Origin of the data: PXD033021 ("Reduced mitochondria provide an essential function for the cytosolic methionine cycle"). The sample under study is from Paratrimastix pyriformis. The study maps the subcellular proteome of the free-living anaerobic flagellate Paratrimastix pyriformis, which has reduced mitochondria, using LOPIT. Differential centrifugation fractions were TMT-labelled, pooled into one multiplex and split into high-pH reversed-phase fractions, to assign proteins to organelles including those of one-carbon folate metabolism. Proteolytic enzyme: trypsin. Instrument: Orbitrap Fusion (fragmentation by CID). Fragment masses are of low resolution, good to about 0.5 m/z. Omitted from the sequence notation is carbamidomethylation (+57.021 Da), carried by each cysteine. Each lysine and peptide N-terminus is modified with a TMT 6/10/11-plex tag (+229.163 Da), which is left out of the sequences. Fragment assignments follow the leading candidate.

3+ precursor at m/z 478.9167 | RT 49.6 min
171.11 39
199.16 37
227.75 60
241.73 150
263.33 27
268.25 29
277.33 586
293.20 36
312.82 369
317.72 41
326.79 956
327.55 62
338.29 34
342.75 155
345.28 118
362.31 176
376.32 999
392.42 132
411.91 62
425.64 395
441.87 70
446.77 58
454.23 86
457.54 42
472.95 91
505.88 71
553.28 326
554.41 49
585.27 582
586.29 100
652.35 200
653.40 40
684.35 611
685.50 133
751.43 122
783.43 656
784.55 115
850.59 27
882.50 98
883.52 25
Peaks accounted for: b5++ at 376.32 | b4++ at 326.79 | y6 at 783.43 | y5 at 684.35 | b3++ at 277.33 | y4 at 585.27 | b6++ at 425.64 | b3 at 553.28 | b4 at 652.35 | y5++ at 342.75 | b2++ at 241.73 | y5 13C at 685.50 | y6++ at 392.42 | b5 at 751.43 | b1 at 345.28 | y6 13C at 784.55 | y4 13C at 586.29 | y7 at 882.50 | prec-H2O+++ at 472.95 | a2 at 454.23 | b7++ at 505.88 | y7++ at 441.87 | b3 13C at 554.41 | b4 13C at 653.40 | y4++ at 293.20 | y2 at 338.29 | b6 at 850.59 | y7 13C at 883.52
Assignment: DHAVVVCSYR, confident, 99%
PTMs: only the fixed ones
Molecular formula: C59[13C]4H100N17[15N]O18S
Share of listed intensity explained: 87%
Protein's organism: Paratrimastix pyriformis
Observed mass: 1433.728 Da